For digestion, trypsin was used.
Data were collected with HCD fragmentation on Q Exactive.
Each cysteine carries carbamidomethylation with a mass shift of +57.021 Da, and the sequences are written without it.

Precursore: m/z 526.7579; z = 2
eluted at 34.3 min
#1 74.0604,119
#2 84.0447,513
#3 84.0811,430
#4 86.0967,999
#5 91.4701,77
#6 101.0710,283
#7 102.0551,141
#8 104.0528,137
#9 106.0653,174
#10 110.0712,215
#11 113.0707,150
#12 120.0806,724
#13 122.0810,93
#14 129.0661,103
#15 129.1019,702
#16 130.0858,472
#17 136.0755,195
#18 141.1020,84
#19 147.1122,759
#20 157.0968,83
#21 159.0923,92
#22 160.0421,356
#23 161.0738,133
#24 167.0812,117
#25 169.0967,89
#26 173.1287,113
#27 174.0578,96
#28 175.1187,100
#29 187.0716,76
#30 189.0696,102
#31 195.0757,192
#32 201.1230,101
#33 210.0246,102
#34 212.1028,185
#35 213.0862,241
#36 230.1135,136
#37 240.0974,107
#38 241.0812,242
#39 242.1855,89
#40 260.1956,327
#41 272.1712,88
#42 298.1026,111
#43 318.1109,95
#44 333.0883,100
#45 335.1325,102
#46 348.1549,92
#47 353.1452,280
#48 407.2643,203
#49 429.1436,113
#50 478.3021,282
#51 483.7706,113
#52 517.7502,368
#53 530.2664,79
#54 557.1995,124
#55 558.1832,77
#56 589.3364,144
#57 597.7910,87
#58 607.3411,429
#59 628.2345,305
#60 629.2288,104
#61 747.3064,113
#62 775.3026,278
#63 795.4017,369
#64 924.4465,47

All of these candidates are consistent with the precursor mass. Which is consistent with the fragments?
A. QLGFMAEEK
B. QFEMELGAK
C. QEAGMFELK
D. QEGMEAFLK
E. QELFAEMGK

Answer: D
A count of matched b and y ions gives 2 for A, 2 for B, 4 for C, 7 for D and 3 for E.

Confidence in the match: very high, 99%
Peak assignments: [(86.0967, "imm L/I"), (147.1122, "y1"), (120.0806, "imm F"), (129.1019, "y1-H2O"), (84.0447, "imm E-H2O"), (130.0858, "y1-NH3"), (84.0811, "imm K-NH3"), (607.3411, "y5"), (795.4017, "y7"), (517.7502, "precursor-H2O 2+"), (260.1956, "y2"), (628.2345, "b6-H2O"), (101.0710, "a1"), (478.3021, "y4"), (775.3026, "b7-H2O"), (241.0812, "b2-NH3"), (407.2643, "y3"), (589.3364, "y5-H2O"), (102.0551, "imm E"), (104.0528, "imm M"), (230.1135, "a2"), (161.0738, "int(GM-CO)"), (557.1995, "b5-H2O"), (429.1436, "b4-NH3"), (298.1026, "b3-NH3"), (240.0974, "b2-H2O"), (189.0696, "int(GM)"), (318.1109, "int(EGM)"), (348.1549, "int(EAF)"), (242.1855, "y2-H2O"), (558.1832, "b5-NH3"), (187.0716, "int(EG)"), (924.4465, "y8")]